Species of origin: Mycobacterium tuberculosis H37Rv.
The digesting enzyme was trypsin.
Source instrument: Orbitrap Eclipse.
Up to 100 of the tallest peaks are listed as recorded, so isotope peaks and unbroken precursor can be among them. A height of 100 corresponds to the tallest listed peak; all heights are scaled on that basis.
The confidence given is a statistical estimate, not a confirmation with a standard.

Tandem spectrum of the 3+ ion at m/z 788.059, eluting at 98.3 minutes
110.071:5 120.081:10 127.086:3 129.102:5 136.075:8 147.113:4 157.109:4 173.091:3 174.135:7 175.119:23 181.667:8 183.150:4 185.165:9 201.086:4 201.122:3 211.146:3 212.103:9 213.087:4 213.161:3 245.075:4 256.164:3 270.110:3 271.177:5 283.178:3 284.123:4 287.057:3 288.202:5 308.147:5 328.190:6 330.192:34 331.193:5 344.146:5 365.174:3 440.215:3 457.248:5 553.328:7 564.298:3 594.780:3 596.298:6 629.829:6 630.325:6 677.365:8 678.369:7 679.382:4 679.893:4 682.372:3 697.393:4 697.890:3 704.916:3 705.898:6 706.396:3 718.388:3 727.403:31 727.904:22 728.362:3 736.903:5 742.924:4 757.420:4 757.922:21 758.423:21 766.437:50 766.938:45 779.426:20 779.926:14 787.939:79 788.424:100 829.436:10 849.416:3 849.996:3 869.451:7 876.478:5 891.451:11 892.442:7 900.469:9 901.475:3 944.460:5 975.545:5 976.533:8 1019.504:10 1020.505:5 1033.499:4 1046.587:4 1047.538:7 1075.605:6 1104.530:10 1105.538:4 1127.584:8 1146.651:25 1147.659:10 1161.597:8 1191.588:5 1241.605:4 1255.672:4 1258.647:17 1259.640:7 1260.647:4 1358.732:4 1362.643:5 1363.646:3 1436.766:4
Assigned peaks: immonium H 110.071, immonium F 120.081, y1-H2O 157.109, y1 175.119, b3 283.178, int(PGE) 284.123, y5 553.328, y11^2+ 629.829, y11^2+ isotope 630.325, y6 682.372, b8 728.362, y7 829.436, y8 900.469, y8 isotope 901.475, b10-H2O 944.460, b11 1033.499, y9 1047.538, b12 1104.530, b12 isotope 1105.538, y10 1161.597, y11-NH3 1241.605, y11 1258.647, y11 isotope 1259.640, y11 2nd isotope 1260.647
Peptide: KPGETGGTFSAAPNFAFEHAAVR 99%
PTMs: none | Chemical formula: C106H156N30O32 | Monoisotopic mass: 2361.1502 Da | Matched intensity: 18% | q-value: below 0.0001 | Source protein: Long-chain-fatty-acid--AMP ligase FadD32 (fadD32, O53580) | Residues the ladder does not order: K1-G3, E4-T8, F9-A11, H19-V22